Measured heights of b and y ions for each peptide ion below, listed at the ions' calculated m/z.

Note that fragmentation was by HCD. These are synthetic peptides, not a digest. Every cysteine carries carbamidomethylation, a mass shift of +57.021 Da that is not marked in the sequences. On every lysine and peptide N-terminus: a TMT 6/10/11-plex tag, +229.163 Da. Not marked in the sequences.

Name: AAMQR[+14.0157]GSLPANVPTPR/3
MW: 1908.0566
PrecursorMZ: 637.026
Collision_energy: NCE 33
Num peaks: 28
175.119 7 y1
272.172 10 y2
301.207 7 b1
372.244 4 b2
401.234 14 b5++
426.240 17 y8++
429.745 4 b6++
470.272 19 y4
473.261 5 b7++
482.782 3 y9++
503.285 11 b3
529.803 13 b8++
569.341 6 y5
613.847 11 b10++
631.344 100 b4
639.867 2 y12++
670.869 52 b11++
683.383 7 y6
720.403 50 b12++
754.421 5 y7
769.417 6 y14++
804.936 13 y15++
819.453 17 b14++
851.473 37 y8
867.980 6 b15++
964.557 4 y9
1051.589 2 y10
1108.611 8 y11

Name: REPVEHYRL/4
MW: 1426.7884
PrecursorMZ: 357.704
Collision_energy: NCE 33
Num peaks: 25
132.102 1 y1
193.639 19 b1++
258.161 39 b2++
288.203 20 y2
294.666 24 y4++
305.168 2 y7+++
306.687 42 b3++
326.517 8 b6+++
348.182 2 y8+++
356.221 44 b4++
359.188 3 y5++
386.271 4 b1
408.722 2 y6++
420.742 100 b5++
432.905 1 b8+++
451.266 99 y3
457.248 5 y7++
489.272 9 b6++
515.314 3 b2
588.325 23 y4
612.367 1 b3
711.435 3 b4
717.368 11 y5
816.436 3 y6
840.478 2 b5

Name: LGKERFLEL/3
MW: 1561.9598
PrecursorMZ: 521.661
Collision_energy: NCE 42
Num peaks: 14
132.102 52 y1
261.145 9 y2
343.254 48 b1
379.270 100 b3++
400.276 12 b2
443.792 94 b4++
521.842 24 b5++
582.353 12 y7++
595.377 6 b6++
610.864 85 y8++
677.398 30 y5
806.441 3 y6
886.576 3 b4
1220.720 6 y8

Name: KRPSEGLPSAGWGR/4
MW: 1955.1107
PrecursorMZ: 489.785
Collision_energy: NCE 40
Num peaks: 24
175.119 34 y1
232.140 20 y2
294.218 2 b1++
309.876 3 b4+++
352.890 10 b5+++
365.685 7 y7++
371.898 34 b6+++
409.592 9 b7+++
418.220 14 y3
441.943 2 b8+++
475.241 59 y4
528.832 33 b5++
546.278 55 y5
557.343 100 b6++
587.428 3 b1
613.885 40 b7++
633.310 93 y6
662.411 4 b8++
705.927 6 b9++
730.363 30 y7
741.446 1 b10++
769.956 2 b11++
1113.678 3 b6
1226.762 2 b7

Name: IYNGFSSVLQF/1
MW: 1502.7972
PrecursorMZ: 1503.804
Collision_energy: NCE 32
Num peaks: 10
343.254 25 b1
506.318 26 b2
620.361 31 b3
677.382 30 b4
824.450 50 b5
911.482 49 b6
998.514 100 b7
1097.583 100 b8
1210.667 77 b9
1338.725 45 b10

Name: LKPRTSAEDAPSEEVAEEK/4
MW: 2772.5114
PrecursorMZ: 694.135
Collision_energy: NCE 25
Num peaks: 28
317.684 3 y3++
353.203 7 y4++
376.276 24 y1
402.737 4 y5++
486.289 4 b9+++
505.318 38 y2
509.968 2 b10+++
542.319 2 b11+++
571.330 3 b12+++
614.344 13 b13+++
623.822 2 y9++
634.361 47 y3
657.358 100 b14+++
659.340 2 y10++
690.381 64 b15+++
705.398 59 y4
714.060 40 b16+++
728.930 8 b9++
757.074 26 b17+++
764.448 15 b10++
800.088 10 b18+++
804.466 9 y5
856.491 5 b12++
921.012 12 b13++
933.509 3 y6
985.533 62 b14++
1035.068 22 b15++
1070.586 7 b16++